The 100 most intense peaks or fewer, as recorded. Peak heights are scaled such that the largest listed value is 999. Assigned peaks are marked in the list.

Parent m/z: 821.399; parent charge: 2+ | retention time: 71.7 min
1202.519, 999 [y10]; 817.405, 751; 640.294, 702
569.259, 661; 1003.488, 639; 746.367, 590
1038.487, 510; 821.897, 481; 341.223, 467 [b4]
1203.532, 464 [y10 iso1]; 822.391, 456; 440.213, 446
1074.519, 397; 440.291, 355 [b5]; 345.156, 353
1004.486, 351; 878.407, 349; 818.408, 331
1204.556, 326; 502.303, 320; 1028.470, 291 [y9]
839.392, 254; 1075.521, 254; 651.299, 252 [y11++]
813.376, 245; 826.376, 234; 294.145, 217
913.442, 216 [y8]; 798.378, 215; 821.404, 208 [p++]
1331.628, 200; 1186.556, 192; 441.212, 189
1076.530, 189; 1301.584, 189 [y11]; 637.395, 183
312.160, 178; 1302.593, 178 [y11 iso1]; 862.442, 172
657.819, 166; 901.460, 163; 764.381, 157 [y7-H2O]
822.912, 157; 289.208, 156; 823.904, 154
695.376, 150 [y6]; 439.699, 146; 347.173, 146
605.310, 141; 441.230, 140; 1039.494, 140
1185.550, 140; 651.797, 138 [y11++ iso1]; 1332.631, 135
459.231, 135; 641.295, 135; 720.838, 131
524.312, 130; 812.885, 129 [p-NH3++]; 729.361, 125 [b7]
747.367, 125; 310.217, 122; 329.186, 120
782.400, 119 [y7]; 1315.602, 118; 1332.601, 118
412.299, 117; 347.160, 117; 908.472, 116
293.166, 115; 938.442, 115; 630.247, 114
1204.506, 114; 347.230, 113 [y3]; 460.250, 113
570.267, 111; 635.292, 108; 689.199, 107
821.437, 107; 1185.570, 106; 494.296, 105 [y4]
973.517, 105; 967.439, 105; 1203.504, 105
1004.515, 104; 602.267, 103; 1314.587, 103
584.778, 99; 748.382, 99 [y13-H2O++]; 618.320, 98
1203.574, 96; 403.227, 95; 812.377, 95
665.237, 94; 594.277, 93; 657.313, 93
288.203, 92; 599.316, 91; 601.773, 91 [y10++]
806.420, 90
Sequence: GAVLVC(pam)DMSSNFLSK, secure, 99%
Elemental formula: C70H116N18O23S2 | Source protein: Phosphoserine aminotransferase (PSAT1, Q9Y617) | Location: 170-184 | Species: Homo sapiens | Precursor neutral mass: 1640.783 Da

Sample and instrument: Sample organism: Homo sapiens. The sample: material: cerebral cortex; clinical group: Alzheimer disease; extract: sarkosyl-insoluble fraction. Cleaved with trypsin. Instrument | timsTOF Pro.